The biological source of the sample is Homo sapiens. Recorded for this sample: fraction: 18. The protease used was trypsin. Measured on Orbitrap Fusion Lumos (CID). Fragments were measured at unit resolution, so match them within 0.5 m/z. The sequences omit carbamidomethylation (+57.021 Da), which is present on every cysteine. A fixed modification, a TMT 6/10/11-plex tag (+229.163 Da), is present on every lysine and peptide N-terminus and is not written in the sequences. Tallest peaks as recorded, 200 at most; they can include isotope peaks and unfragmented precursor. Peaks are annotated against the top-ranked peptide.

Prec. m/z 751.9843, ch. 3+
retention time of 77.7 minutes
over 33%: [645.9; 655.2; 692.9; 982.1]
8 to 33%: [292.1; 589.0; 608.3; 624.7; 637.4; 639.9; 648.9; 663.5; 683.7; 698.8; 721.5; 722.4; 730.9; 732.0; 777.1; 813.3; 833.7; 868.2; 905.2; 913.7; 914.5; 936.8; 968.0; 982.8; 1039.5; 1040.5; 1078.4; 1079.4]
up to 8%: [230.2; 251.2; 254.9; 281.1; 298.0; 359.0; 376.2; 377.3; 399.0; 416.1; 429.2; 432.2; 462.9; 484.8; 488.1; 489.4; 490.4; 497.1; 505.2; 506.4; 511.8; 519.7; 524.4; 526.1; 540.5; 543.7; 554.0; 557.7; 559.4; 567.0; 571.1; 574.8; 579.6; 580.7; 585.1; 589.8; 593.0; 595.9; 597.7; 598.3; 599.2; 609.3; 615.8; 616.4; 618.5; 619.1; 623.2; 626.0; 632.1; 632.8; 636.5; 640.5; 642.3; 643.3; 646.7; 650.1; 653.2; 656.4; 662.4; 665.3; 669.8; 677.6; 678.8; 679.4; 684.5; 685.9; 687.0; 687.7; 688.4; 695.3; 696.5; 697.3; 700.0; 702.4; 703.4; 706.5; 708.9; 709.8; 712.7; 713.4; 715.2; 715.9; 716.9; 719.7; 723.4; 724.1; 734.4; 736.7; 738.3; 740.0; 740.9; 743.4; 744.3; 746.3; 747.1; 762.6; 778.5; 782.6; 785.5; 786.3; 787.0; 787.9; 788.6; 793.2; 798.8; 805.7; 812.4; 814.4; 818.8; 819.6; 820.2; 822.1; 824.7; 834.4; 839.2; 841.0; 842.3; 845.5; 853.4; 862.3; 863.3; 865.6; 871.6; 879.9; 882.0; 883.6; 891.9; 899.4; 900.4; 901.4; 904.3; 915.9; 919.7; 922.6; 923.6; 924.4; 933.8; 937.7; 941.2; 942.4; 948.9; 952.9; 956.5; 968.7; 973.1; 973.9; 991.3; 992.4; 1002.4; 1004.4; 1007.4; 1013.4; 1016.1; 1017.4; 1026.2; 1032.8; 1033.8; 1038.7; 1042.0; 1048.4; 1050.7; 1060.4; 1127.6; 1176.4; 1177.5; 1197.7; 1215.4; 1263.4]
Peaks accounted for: 292.1 [y2] | 429.2 [y3] | 702.4 [y5] | 862.3 [y6] | 991.3 [y7] | 1078.4 [y8] | 608.3 [y9^2] | 721.5 [y11^2] | 359.0 [b1] | 506.4 [b2] | 653.2 [b3] | 813.3 [b4] | 1039.5 [b6] | 1176.4 [b7] | 777.1 [b10^2] | 833.7 [b11^2] | 913.7 [b12^2] | 982.1 [b13^2] | 655.2 [b13^3] | 692.9 [b14^3] | 589.0 [b7^2 or y4] | 703.4 [y5 iso1] | 814.4 [b4 iso1] | 1040.5 [b6 iso1] | 1079.4 [y8 iso1]
Sequences that fit:
1) EFFCPEHSECICHIC | very strong, 99%
Modified residues: only the fixed ones
Calculated monoisotopic mass: 2252.9314 Da
Share of listed intensity explained: 41%
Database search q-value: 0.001
Protein match: E3 ubiquitin/ISG15 ligase TRIM25 (TRIM25, Q14258)
Observed mass: 2252.931 Da
Peptide ends: one end was not made by the enzyme
Residues whose order the peaks leave open: P5-E6